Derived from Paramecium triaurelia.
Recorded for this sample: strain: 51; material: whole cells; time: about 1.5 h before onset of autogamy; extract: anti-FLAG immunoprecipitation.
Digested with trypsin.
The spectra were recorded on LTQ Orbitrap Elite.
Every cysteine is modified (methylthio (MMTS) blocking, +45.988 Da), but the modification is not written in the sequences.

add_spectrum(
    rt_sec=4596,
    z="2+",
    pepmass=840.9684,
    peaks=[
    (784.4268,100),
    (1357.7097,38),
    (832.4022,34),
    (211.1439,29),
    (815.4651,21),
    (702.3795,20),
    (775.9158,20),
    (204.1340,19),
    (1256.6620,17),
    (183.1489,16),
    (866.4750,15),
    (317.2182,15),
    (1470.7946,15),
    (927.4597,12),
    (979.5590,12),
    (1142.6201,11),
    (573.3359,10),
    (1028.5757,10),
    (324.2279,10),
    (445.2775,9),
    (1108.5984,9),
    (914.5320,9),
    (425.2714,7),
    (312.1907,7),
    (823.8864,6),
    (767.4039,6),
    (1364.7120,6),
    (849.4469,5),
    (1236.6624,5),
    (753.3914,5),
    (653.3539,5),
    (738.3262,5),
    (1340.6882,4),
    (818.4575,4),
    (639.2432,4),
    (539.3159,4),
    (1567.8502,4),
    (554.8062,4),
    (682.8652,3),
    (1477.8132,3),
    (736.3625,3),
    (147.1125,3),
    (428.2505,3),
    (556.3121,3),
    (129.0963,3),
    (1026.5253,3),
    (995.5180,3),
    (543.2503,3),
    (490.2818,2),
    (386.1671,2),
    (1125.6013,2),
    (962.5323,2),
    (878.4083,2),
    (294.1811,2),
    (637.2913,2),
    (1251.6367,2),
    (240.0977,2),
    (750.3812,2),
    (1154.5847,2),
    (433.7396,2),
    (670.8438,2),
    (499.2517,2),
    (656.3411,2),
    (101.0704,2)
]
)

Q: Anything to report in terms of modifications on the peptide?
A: The answer is no.

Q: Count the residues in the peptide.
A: 15 residues in total.

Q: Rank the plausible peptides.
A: IPITNNNVIEQQLGK (secure, 99%)

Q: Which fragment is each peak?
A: {"101.0704": "immonium Q", "147.1125": "y1", "183.1489": "a2", "204.1340": "y2", "211.1439": "b2", "294.1811": "internal PIT-H2O", "312.1907": "internal PIT", "317.2182": "y3", "324.2279": "b3", "386.1671": "internal EQQ", "425.2714": "b4", "428.2505": "y4-NH3", "445.2775": "y4", "499.2517": "internal IEQQ", "539.3159": "b5", "556.3121": "y5-NH3", "573.3359": "y5", "653.3539": "b6", "670.8438": "y12-NH3^2", "702.3795": "y6", "750.3812": "b7-NH3", "767.4039": "b7", "775.9158": "y14-NH3^2", "784.4268": "y14^2", "815.4651": "y7", "849.4469": "b8-NH3", "866.4750": "b8", "914.5320": "y8", "962.5323": "b9-NH3", "979.5590": "b9", "1028.5757": "y9", "1108.5984": "b10", "1125.6013": "y10-NH3", "1142.6201": "y10", "1236.6624": "b11", "1256.6620": "y11", "1340.6882": "y12-NH3", "1357.7097": "y12", "1364.7120": "b12", "1470.7946": "y13", "1477.8132": "b13", "1567.8502": "y14"}